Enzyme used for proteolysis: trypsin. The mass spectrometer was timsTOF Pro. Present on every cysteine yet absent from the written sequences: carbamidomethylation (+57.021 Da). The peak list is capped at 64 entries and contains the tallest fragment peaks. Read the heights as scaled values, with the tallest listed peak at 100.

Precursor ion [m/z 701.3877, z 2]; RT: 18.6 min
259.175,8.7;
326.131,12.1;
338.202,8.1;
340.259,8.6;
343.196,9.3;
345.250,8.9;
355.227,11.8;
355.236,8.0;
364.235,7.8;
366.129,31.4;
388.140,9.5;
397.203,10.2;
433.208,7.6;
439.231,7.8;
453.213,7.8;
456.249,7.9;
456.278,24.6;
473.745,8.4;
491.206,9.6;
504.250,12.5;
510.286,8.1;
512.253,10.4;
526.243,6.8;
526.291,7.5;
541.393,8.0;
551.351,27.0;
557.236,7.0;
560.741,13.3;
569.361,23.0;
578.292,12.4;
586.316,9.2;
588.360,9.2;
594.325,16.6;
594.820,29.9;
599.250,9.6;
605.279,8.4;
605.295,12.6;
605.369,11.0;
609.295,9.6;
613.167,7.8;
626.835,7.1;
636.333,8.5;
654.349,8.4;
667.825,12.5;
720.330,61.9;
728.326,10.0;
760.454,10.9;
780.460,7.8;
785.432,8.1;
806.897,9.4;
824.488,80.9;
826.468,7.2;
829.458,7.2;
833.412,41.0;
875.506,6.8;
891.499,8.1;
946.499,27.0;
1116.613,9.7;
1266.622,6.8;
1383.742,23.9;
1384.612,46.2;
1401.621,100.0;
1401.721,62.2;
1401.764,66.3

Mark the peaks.
343.196 [internal TLQ] | 456.278 [b4] | 473.745 [y8^2+] | 504.250 [y4] | 551.351 [b5-H2O] | 569.361 [b5] | 594.325 [y10^2+] | 605.295 [y5] | 636.333 [y11-NH3^2+] | 720.330 [y6] | 780.460 [b7-NH3] | 833.412 [y7] | 946.499 [y8] | 1401.764 [parent]

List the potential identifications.
ITLQLLDTSNQR - confident, 99%

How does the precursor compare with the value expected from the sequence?
Calc. m/z 701.3884, error -1.1 ppm.